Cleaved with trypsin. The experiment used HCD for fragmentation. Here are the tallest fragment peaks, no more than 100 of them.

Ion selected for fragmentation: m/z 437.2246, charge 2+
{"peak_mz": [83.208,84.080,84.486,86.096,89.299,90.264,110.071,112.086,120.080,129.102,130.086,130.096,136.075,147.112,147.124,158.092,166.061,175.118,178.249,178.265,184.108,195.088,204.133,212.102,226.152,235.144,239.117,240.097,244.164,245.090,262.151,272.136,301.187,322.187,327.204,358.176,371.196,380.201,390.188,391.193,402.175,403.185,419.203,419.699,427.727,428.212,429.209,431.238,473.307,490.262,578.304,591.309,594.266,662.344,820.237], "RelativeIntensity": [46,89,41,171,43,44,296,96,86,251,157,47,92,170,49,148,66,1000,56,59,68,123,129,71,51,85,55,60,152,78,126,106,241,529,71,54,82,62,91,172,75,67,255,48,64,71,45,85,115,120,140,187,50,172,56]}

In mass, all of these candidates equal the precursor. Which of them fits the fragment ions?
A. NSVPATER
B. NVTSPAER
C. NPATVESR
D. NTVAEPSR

The peptide is NPATVESR (C).

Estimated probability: 99%
Peak labels: {"y1+": 175.118, "y2+": 262.151, "y3+": 391.193, "y4+": 490.262, "y5+": 591.309, "y6+": 662.344, "y7++": 380.201, "b2+": 212.102, "y1-NH3+": 158.092, "y7-H2O++": 371.196, "a2+": 184.108, "R-NH3 immonium": 112.086}